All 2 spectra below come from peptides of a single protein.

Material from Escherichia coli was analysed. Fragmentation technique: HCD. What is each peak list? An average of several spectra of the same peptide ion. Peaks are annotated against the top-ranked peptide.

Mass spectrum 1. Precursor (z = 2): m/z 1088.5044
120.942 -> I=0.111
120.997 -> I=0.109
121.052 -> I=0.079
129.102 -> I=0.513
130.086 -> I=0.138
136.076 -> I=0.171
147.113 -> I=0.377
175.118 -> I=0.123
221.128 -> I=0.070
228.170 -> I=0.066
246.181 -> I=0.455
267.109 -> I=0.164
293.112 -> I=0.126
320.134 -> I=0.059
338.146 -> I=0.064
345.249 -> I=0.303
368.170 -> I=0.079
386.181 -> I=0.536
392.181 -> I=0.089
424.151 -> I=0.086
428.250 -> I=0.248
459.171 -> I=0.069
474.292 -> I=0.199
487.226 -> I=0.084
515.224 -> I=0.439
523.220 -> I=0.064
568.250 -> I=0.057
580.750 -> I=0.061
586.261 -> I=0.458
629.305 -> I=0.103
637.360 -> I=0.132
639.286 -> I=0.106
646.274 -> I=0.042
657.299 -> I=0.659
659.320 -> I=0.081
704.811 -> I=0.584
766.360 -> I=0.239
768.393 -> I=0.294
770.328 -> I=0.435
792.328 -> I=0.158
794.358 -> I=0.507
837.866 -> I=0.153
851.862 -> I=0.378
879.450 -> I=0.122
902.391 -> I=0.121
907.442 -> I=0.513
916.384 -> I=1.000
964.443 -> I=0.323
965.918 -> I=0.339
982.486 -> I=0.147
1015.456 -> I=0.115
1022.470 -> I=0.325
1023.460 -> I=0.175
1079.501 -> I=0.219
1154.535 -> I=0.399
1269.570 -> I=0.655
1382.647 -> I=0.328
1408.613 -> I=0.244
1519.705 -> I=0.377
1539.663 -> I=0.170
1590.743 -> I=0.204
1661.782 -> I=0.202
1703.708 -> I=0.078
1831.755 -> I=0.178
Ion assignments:
147.113: y1 +K
246.181: y2 +V
345.249: y3 +V
474.292: y4 +E
637.360: y5 +Y
768.393: y6 +M
982.486: y8 +VD
1154.535: y10 +GD
1269.570: y11 +N[Deamidated]
1382.647: y12 +L
1519.705: y13 +H
1590.743: y14 +A
1661.782: y15 +A
964.443: y17++ +HE
386.181: b3 +TFH
515.224: b4 +E
586.261: b5 +A
657.299: b6 +A
794.358: b7 +H
907.442: b8 +L
1022.470: b9 +N[Deamidated]
1079.501: b10 +G
1408.613: b13 +DVD
704.811: b13++
1539.663: b14 +M
770.328: b14++
851.862: b15++ +Y
1831.755: b16 +E
916.384: b16++
965.918: b17++ +V
1015.456: b18++ +V
129.102: y1-H2O
130.086: y1-NH3
228.170: y2-H2O
368.170: b3-H2O
568.250: b5-H2O
639.286: b6-H2O
221.128: a2
487.226: a4
629.305: a6
766.360: a7
879.450: a8
267.109: int. HE
293.112: int. YE
320.134: int. HEA-H2O
338.146: int. HEA
392.181: int. YEV
424.151: int. MYE
523.220: int. MYEV
136.076: Imm-Y
1023.460: b9 13C
Proposed peptide: TFHEAAHLN[Deamidated]GDVDMYEVVK
Certainty: near certain

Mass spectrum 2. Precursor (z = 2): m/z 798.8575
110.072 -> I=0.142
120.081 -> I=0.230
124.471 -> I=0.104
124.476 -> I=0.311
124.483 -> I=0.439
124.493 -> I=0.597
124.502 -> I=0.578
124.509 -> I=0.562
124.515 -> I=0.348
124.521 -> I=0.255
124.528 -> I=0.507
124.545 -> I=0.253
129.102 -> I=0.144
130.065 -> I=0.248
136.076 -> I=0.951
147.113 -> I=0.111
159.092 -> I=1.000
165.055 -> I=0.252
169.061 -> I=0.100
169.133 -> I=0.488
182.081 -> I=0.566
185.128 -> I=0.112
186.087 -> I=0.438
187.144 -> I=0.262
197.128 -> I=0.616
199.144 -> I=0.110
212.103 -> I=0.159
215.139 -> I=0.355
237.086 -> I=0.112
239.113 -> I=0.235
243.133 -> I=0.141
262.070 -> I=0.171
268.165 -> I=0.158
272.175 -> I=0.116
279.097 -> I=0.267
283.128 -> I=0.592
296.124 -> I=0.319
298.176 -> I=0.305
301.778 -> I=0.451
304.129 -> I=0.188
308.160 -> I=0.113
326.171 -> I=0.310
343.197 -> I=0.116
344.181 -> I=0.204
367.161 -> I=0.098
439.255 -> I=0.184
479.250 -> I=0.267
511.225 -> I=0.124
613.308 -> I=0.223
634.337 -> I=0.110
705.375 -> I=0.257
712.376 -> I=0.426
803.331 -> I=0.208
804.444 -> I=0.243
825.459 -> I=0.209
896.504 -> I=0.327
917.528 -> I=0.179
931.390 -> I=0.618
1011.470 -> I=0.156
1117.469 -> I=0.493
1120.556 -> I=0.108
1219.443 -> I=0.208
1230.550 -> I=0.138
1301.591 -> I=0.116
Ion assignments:
182.081: y1 +Y
296.124: y2 +N
367.161: y3 +A
239.113: b2 +TH
511.225: b5 +TGN
803.331: b7 +YE
931.390: b8 +Q
1117.469: b9 +W
1230.550: b10 +I
1301.591: b11 +A
279.097: y2-NH3
110.072: Imm-H
136.076: Imm-Y
159.092: Imm-W
Proposed peptide: THTGNYEQWIANY
Certainty: near certain

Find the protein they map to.
Mannonate dehydratase (uxuA, P24215).

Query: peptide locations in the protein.
THTGNYEQWIANY (73-85), TFHEAAHLNGDVDMYEVVK (310-328).

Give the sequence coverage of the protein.
8%, that is 32 of 394 residues.